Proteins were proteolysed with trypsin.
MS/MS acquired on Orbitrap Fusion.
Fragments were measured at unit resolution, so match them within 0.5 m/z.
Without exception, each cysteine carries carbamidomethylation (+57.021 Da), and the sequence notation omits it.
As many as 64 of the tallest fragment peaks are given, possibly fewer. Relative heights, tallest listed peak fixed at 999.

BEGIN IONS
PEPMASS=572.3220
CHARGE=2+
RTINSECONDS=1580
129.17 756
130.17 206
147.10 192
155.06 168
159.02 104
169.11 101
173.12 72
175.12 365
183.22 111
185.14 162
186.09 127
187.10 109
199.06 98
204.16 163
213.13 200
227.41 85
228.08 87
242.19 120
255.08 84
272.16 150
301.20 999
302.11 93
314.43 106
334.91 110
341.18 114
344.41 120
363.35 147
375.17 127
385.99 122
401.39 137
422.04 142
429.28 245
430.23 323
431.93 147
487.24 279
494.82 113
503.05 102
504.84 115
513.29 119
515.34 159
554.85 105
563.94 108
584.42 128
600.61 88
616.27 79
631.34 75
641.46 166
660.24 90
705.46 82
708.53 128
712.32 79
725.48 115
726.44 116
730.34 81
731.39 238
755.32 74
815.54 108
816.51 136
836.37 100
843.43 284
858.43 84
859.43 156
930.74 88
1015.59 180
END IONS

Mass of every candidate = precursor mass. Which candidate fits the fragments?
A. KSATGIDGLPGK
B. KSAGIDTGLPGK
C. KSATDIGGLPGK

C, which is KSATDIGGLPGK.

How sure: 0.99
Annotated peaks:
m/z 301.20: y3
m/z 129.17: y1-H2O
m/z 843.43: b9
m/z 429.28: y9++
m/z 147.10: y1
m/z 1015.59: y11
m/z 641.46: y7
m/z 204.16: y2
m/z 199.06: b2-NH3
m/z 730.34: b8
m/z 712.32: b8-H2O
m/z 616.27: b6